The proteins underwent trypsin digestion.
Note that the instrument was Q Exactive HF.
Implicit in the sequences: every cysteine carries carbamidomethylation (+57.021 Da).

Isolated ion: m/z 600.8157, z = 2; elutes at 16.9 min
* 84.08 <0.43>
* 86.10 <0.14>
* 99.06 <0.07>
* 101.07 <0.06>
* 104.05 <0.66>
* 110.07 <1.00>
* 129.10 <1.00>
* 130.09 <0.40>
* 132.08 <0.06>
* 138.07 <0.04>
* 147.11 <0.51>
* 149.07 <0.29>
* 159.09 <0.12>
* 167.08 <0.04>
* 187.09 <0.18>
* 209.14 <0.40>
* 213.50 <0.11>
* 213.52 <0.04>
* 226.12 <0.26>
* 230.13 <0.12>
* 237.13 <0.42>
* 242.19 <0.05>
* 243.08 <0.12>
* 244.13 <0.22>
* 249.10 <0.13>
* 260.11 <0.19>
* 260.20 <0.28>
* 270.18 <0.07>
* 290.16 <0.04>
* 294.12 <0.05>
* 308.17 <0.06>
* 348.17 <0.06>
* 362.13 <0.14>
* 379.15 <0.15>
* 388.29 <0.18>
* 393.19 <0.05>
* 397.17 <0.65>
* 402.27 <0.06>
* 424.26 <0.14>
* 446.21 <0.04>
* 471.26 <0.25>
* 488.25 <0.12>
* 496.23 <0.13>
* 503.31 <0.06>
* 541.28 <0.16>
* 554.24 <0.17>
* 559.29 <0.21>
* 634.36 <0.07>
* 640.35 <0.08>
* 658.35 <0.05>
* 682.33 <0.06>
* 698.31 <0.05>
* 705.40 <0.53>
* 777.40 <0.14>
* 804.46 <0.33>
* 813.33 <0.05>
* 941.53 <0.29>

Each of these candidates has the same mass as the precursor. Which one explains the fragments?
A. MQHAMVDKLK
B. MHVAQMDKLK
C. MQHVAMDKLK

C, i.e. MQHVAMDKLK. Matched b and y fragment ions: 11 for A, 7 for B and 14 for C.

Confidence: 99%
Fragment assignments:
- y1, 147.11
- y2, 260.20
- y3, 388.29
- y4, 503.31
- y5, 634.36
- y6, 705.40
- y7, 804.46
- y8, 941.53
- y8++, 471.26
- b2, 260.11
- b3, 397.17
- b4, 496.23
- b6, 698.31
- b7, 813.33
- y1-H2O, 129.10
- y1-NH3, 130.09
- y2-H2O, 242.19
- b2-NH3, 243.08
- b3-H2O, 379.15
- int. HV-CO, 209.14
- int. HV, 237.13
- int. DK, 244.13
- int. HVA, 308.17
- int. AMDK, 446.21
- int. MDKL, 488.25
- imm K-NH3, 84.08
- imm L/I, 86.10
- imm Q, 101.07
- imm M, 104.05
- imm H, 110.07